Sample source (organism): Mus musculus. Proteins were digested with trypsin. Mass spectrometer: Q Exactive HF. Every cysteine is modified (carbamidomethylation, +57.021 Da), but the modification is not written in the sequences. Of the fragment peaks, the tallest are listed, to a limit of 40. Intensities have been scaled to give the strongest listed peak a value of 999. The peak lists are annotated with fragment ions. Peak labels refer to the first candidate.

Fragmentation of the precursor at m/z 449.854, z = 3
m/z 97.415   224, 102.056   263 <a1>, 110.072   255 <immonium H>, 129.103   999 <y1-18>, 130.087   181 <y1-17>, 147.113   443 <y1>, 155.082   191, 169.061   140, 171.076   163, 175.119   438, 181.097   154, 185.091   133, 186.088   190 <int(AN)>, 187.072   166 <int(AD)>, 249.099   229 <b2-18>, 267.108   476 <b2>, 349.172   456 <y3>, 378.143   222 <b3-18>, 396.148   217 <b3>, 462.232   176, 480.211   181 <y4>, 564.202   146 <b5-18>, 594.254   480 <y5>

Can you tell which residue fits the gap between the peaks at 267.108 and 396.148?
The gap is 129.040, which matches glutamate (E), residue mass 129.043.

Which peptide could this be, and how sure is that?
EHEADTANMSDK
How sure: 0.99

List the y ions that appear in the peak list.
y1, y3, y4 and y5.

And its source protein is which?
N-alpha-acetyltransferase 15, NatA auxiliary subunit (Naa15, Q80UM3), residues 579 to 590.

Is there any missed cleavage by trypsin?
There are none.